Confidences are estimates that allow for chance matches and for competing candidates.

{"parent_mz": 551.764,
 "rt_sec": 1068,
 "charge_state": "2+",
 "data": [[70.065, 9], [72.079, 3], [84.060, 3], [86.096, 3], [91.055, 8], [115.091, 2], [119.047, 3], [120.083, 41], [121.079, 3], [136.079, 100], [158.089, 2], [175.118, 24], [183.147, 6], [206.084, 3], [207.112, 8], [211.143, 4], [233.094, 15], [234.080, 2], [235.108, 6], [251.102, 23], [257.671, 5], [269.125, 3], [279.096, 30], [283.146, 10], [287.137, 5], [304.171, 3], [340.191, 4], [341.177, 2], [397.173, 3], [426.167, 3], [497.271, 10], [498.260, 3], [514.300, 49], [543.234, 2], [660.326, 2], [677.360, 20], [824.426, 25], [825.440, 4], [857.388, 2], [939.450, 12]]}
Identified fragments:
175.12 y1 +R
514.30 y4 +PLE
677.36 y5 +Y
824.43 y6 +F
939.45 y7 +D
279.10 b2 +YD
426.17 b3 +F
158.09 y1-NH3
287.14 y2-NH3
497.27 y4-NH3
660.33 y5-NH3
136.08 a1
251.10 a2
183.15 PL-CO internal
211.14 PL internal
340.19 PLE internal
70.07 P immonium
86.10 L/I immonium
120.08 F immonium
825.44 y6 iso1
Possible peptides:
  YDFYPLER - 99%
Elemental formula: C53H71N11O15
Theoretical neutral mass: 1101.5131 Da
Share of listed intensity explained: 81%
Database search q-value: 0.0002
Observed mass: 1101.513 Da
Peptide ends: one end was not made by the enzyme
Stretches of unproven order: P5-E7

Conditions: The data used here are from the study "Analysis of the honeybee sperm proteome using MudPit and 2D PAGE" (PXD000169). The sample derives from Apis mellifera. Semen from mature males pooled, sperm pelleted by repeated centrifugation in Hayes solution; trypsin digestion; MudPIT: strong cation exchange then C18 reverse-phase HPLC on Agilent QTOF; 2D PAGE spots on C18 with Agilent ion trap. Sample details: material: sperm; time: adult male, 2-3 weeks after emergence; method: MudPIT, strong cation exchange then C18, Agilent QTOF. The digestion used trypsin.